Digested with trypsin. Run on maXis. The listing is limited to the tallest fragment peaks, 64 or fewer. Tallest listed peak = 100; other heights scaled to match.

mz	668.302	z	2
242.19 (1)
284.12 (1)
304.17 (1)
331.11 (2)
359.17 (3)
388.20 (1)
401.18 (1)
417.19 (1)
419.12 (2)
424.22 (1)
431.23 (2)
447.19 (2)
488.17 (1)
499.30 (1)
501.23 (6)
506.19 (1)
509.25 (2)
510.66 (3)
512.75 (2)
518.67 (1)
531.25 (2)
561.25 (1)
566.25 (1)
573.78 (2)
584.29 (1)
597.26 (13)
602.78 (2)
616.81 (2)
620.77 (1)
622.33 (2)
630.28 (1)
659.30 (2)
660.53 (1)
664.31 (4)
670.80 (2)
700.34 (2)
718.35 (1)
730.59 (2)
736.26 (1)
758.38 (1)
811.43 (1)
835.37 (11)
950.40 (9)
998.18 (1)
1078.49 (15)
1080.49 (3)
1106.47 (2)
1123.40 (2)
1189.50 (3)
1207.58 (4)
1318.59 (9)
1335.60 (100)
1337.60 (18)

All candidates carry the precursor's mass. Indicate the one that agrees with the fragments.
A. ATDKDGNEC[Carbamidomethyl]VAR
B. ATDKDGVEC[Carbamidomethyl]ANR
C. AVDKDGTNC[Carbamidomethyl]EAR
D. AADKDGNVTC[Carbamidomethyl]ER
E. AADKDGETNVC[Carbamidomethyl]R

AADKDGNVTC[Carbamidomethyl]ER (D). Compare the matched b and y ions: 1 for A, 1 for B, 0 for C, 7 for D and 5 for E.

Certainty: 0.99
Explained peaks: 304.17 -> y(2), 664.31 -> y(5), 835.37 -> y(7), 950.40 -> y(8), 1078.49 -> y(9), 597.26 -> y(10)(2+), 501.23 -> b(5), 659.30 -> p-H2O(2+), 1335.60 -> p